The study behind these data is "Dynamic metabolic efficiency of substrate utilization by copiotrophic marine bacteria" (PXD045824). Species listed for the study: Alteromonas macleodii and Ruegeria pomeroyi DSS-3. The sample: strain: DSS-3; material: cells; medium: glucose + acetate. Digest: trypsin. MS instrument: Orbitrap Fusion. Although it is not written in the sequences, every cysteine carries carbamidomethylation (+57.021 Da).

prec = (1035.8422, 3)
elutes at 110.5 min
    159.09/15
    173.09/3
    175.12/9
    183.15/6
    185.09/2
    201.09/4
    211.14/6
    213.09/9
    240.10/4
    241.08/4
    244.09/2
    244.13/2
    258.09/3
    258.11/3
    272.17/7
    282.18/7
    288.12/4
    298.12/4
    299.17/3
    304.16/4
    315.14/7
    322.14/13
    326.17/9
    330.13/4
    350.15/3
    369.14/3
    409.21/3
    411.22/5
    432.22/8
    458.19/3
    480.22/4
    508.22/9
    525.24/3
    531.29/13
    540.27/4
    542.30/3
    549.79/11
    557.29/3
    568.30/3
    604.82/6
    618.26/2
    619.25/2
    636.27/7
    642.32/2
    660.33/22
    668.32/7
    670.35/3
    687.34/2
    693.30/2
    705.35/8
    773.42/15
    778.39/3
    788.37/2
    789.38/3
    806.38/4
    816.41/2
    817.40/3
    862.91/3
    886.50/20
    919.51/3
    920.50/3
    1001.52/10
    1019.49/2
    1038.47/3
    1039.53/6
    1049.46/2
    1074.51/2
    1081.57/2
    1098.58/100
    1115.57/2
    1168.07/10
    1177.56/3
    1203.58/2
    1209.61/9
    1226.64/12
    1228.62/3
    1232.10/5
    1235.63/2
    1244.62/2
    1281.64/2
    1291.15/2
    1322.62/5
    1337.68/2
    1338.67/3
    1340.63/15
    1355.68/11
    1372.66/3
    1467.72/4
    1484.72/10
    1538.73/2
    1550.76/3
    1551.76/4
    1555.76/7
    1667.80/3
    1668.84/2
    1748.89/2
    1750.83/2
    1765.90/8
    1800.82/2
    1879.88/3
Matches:
1. TGYWQGLQDKYPLAEEQPDLIEVQER (confidence 0.99)
Modified residues: none; Chemical formula: C139H209N35O46; Matched intensity: 77%; From protein: Fatty oxidation complex, alpha subunit (fabJ-1, Q5LPC8); Position in protein: 612-637; Organism: Ruegeria pomeroyi; Observed mass: 3104.505 Da
Annotation:
| m/z | ion |
|---|---|
| 159.09 | immonium W |
| 173.09 | AE-CO internal |
| 175.12 | y1 |
| 183.15 | PL-CO internal |
| 185.09 | PD-CO internal |
| 201.09 | AE internal |
| 211.14 | PL internal |
| 213.09 | PD internal |
| 244.09 | QD internal |
| 244.13 | DK internal |
| 282.18 | PLA internal |
| 299.17 | QGL internal |
| 304.16 | y2 |
| 315.14 | WQ internal |
| 322.14 | b3 |
| 326.17 | PDL internal |
| 330.13 | AEE internal |
| 350.15 | YW internal |
| 432.22 | y3 |
| 458.19 | AEEQ internal |
| 480.22 | a4 |
| 508.22 | b4 |
| 531.29 | y4 |
| 540.27 | PLAEE internal |
| 549.79 | y9²⁺ |
| 568.30 | PDLIE internal |
| 604.82 | y10-H2O²⁺ |
| 618.26 | b5-H2O |
| 619.25 | b5-NH3 |
| 636.27 | b5 |
| 642.32 | y5-H2O |
| 660.33 | y5 |
| 668.32 | PLAEEQ internal |
| 693.30 | b6 |
| 773.42 | y6 |
| 778.39 | y13²⁺ |
| 788.37 | b7-H2O |
| 806.38 | b7 |
| 886.50 | y7 |
| 1001.52 | y8 |
| 1049.46 | b9 |
| 1098.58 | y9 |
| 1177.56 | b10 |
| 1209.61 | y10-NH3 |
| 1226.64 | y10 |
| 1235.63 | y21²⁺ |
| 1291.15 | y22-NH3²⁺ |
| 1322.62 | b11-H2O |
| 1340.63 | b11 |
| 1355.68 | y11 |
| 1484.72 | y12 |
| 1538.73 | y13-NH3 |
| 1550.76 | b13 |
| 1551.76 | b13 isotope |
| 1555.76 | y13 |
| 1668.84 | y14 |
| 1748.89 | y15-NH3 |
| 1750.83 | b15 |
| 1765.90 | y15 |
| 1879.88 | b16 |